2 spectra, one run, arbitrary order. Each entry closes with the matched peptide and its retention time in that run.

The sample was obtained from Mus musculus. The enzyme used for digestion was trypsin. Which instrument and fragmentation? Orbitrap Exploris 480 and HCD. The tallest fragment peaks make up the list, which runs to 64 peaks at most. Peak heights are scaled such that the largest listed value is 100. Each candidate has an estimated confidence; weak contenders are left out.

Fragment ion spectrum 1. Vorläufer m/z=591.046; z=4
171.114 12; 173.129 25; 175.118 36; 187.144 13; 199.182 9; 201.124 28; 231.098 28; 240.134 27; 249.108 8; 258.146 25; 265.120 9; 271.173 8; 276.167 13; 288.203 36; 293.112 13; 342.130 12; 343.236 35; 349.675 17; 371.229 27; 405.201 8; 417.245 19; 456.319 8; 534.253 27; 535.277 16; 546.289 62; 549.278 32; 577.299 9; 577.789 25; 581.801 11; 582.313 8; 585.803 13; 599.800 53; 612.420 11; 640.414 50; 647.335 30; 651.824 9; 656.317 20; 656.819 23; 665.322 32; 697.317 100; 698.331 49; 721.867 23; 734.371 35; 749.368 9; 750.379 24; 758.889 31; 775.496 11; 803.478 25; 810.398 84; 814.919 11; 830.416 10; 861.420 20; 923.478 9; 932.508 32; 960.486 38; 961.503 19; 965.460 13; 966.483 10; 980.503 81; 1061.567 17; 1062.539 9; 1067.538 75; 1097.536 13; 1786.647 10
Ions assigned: 546.289 y4, 599.800 b10^2, 960.486 b8, 175.118 y1, 288.203 y2, 734.371 y6, 665.322 b11^2, 549.278 b9^2, 647.335 y5, 750.379 b13^2, 721.867 b12^2, 656.819 b11-NH3^2, 656.317 b11-H2O^2, 861.420 b7, 417.245 y3, 1097.536 b9, 171.114 b2, 271.173 a3
Ranking:
- LGQYRNEVHTMLGQSTEEIR	high
Likely interfering peptide: ISGLIYEETR, charge 2, m/z 590.81; its peaks: 201.124 b2, 258.146 b3, 276.167 y2, 371.229 b4, 534.253 y4, 697.317 y5, 810.398 y6, 923.478 y7, 980.503 y8, 1067.538 y9
RT (min): 72.0

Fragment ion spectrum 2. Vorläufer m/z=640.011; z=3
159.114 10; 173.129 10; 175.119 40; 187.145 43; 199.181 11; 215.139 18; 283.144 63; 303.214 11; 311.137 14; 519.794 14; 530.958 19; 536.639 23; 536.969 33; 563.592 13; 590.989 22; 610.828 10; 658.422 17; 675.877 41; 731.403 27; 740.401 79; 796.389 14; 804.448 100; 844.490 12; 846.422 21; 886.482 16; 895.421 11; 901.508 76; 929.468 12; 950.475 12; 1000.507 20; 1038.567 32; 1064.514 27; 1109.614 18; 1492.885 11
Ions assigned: 804.448 y14^2, 740.401 y13^2, 901.508 y8, 283.144 a2, 675.877 y12^2, 175.119 y1, 1038.567 y9, 731.403 y13-H2O^2, 590.989 y15^3, 1000.507 b8-NH3, 1109.614 y10, 658.422 y5, 519.794 y9^2, 311.137 b2, 844.490 y7, 303.214 y2, 610.828 y11-NH3^2
Ranking:
- FYKELQAHGADELLKR	high
RT (min): 66.3